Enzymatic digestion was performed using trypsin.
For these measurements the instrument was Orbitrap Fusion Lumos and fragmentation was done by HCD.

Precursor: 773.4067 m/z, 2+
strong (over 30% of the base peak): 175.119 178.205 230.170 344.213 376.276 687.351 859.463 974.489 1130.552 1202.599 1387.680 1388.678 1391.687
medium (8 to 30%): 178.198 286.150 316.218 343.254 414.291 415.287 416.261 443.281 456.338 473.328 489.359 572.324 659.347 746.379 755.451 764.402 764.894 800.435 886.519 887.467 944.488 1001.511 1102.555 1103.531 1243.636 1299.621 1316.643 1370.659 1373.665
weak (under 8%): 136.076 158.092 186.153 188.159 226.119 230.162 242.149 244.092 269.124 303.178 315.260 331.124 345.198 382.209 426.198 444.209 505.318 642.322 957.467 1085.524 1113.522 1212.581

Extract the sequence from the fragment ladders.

The precursor ion (m/z 773.4067, charge 2+) has a neutral mass of 1544.799 Da.

Start at 19.018 (water plus a proton) and follow the y series from the C-terminus:
y1 175.119: +156.101 = R
y2 303.178: +128.059 = Q
y3 416.261: +113.083 = L/I
y ion 659.347: +243.086 = possibly D + Q, or E + N, or G + W
y ion 746.379: +87.032 = S
y ion 859.463: +113.084 = L/I
y ion 974.489: +115.026 = D
y ion 1103.531: +129.042 = E
y ion 1202.599: +99.068 = V
The gap from the last y ion to the whole peptide (MH+) is 343.21, which corresponds to N with the terminal +229.16

The b ions, taken from the N-terminus, build up from a proton (1.007):
b1 344.213: +343.206 = N with the terminal +229.16
b2 443.281: +99.068 = V
b3 572.324: +129.043 = E
b4 687.351: +115.027 = D
b5 800.435: +113.084 = L/I
b6 887.467: +87.032 = S
b7 944.488: +57.021 = G
b8 1001.511: +57.023 = G
b9 1130.552: +129.041 = E
b10 1243.636: +113.084 = L/I
From the final b ion to the whole peptide (MH+ minus water): 284.16 = possibly Q + R

The peptide [+229.1629]-NVEDLSGGELQR is the match, with a theoretical mass of 1544.800 Da. Caveat: nothing in these steps tells L from I.

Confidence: 99%
Marked peaks: 158.09 -> y1-NH3+, 175.12 -> y1+, 230.17 -> whole tag, 242.15 -> internal-LQ, 244.09 -> internal-GGE, 286.15 -> y2-NH3+, 303.18 -> y2+, 316.22 -> a1+, 331.12 -> internal-SGGE, 344.21 -> b1+, 415.29 -> a2+, 416.26 -> y3+, 443.28 -> b2+, 572.32 -> b3+, 642.32 -> y6-NH3+, 659.35 -> y6+, 687.35 -> b4+, 746.38 -> y7+, 764.40 -> precursor-H2O++, 764.89 -> precursor-NH3++, 800.44 -> b5+, 859.46 -> y8+, 887.47 -> b6+, 944.49 -> b7+, 957.47 -> y9-NH3+, 974.49 -> y9+, 1001.51 -> b8+, 1085.52 -> y10-H2O+, 1102.56 -> a9+, 1103.53 -> y10+, 1113.52 -> b9-NH3+, 1130.55 -> b9+, 1202.60 -> y11+, 1243.64 -> b10+